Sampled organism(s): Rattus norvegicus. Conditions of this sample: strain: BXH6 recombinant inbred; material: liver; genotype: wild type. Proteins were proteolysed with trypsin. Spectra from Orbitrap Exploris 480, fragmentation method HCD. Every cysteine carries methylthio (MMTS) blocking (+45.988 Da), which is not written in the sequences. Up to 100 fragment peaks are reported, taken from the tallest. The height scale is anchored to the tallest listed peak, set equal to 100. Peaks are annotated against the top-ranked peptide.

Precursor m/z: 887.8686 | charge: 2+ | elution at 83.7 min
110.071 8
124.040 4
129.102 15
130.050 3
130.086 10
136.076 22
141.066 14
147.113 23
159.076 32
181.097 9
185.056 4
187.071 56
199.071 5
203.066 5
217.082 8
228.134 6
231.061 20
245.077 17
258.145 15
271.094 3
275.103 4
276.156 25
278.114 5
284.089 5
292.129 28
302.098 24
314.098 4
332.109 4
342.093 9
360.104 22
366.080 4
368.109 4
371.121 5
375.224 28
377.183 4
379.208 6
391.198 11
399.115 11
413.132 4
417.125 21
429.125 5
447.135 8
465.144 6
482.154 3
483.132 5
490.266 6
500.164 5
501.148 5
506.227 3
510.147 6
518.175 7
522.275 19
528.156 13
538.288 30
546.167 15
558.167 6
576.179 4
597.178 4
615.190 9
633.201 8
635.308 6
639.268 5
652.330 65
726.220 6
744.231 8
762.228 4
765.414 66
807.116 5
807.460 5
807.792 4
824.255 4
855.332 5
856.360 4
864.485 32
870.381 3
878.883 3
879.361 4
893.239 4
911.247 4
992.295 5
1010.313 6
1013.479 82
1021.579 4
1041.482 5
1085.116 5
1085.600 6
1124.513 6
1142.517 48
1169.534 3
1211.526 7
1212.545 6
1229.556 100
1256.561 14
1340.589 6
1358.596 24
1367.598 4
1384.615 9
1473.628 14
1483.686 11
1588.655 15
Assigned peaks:
y1-H2O 129.102
y1-NH3 130.086
Imm-Y 136.076
y1 147.113
a2 159.076
b2 187.071
internal ES-H2O 199.071
internal DD-CO 203.066
internal ES 217.082
internal IN 228.134
internal DD 231.061
internal ED 245.077
y2-H2O 258.145
y2 276.156
internal NY 278.114
b3-H2O 284.089
b3 302.098
internal DES-H2O 314.098
internal DES 332.109
internal EDD-H2O 342.093
internal EDD 360.104
internal SEC 366.080
y3 375.224
internal NYV 377.183
internal INY 391.198
b4-H2O 399.115
b4 417.125
internal DDES 447.135
internal SECV 465.144
internal VINY 490.266
internal NYVE 506.227
a5 518.175
b5-H2O 528.156
y4 538.288
b5 546.167
b6-H2O 615.190
b6 633.201
y5-NH3 635.308
y5 652.330
b7-H2O 744.231
y6 765.414
y7 864.485
b8 911.247
b9-H2O 992.295
b9 1010.313
y8 1013.479
y9-H2O 1124.513
y9 1142.517
y10 1229.556
y11-H2O 1340.589
y11 1358.596
y12 1473.628
y13 1588.655
Best hit: GEDDESECVINYVEK
Conf.: very high
PTMs: only the fixed ones | Calculated monoisotopic mass: 1773.7073 Da | Share of listed intensity explained: 78% | Bonds covered: 13 of 14 | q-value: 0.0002 | Measured neutral mass: 1773.723 Da | Order not shown by the fragments: G1-E2